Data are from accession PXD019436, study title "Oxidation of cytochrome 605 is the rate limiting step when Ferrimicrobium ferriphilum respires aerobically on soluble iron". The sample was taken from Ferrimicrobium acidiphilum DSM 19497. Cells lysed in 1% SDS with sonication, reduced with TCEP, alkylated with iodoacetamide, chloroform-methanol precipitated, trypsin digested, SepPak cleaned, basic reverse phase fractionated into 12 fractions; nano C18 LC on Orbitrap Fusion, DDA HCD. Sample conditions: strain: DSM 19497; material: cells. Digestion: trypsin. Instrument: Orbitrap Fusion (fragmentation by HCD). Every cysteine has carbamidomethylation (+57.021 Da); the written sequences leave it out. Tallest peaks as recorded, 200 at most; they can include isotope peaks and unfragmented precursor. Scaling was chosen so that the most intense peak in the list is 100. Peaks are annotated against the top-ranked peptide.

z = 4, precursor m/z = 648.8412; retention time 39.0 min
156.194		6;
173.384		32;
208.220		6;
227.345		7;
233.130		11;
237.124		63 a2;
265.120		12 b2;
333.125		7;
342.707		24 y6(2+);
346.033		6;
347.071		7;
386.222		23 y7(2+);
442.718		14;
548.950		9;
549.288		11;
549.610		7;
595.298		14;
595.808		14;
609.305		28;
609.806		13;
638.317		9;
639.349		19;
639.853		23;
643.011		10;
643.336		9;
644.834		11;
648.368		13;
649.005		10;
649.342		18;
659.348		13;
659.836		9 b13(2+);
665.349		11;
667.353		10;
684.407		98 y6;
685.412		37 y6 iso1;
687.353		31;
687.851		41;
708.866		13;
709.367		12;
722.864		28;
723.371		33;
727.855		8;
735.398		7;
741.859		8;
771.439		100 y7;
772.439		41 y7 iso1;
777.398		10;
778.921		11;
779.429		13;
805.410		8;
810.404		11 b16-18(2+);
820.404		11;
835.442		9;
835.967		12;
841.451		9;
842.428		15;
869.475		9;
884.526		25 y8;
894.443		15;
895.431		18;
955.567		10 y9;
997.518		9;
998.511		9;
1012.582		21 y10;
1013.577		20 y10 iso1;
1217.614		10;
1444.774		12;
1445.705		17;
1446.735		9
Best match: TYPYGSTAAHVLGYVGAISPQQLAK, probability 0.90
Modified residues: none; Elemental formula: C119H182N30O35; Calculated mass: 2591.3384 Da; Mass error: -1.0 ppm; Intensity explained: 40%; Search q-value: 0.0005